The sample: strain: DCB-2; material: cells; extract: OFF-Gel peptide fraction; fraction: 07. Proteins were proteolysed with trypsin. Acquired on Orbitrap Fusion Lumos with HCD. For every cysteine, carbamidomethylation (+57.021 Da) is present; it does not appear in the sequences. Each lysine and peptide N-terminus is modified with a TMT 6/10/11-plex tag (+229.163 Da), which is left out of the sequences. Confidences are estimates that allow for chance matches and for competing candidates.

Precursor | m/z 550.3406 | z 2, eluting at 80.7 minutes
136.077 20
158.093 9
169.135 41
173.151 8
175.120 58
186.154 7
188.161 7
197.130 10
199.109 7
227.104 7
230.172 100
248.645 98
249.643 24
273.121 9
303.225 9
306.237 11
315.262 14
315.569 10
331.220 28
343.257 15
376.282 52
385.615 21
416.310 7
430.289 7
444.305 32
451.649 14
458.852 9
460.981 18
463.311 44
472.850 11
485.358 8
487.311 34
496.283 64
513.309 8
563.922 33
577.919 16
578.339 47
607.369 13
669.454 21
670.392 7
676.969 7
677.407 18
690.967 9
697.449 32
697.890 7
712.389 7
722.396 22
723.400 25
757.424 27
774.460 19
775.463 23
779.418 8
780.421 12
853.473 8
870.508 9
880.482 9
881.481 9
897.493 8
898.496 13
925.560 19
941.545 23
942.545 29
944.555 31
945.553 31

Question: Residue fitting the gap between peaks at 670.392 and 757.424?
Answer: Observed 87.032, residue mass 87.032, matched to serine (S).

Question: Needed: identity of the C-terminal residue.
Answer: Arginine, symbol R.

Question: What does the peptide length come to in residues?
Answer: Residue count: 8.

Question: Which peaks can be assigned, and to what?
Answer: 158.093 = y1-17, 175.120 = y1, 230.172 = whole tag, 273.121 = y2-17, 315.262 = a1, 343.257 = b1, 430.289 = b2, 487.311 = b3, 669.454 = a5, 670.392 = y6, 697.449 = b5, 757.424 = y7, 925.560 = b7

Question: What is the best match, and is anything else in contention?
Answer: ISGPLLDR - confident

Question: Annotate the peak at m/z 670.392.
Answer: The peak at m/z 670.392 is assigned to y6, which represents the last 6 residues (GPLLDR), charge 1+.

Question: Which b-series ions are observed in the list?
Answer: b1, b2, b3, b5 and b7.

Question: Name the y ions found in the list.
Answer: y1, y6 and y7.

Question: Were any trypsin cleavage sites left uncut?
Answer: No.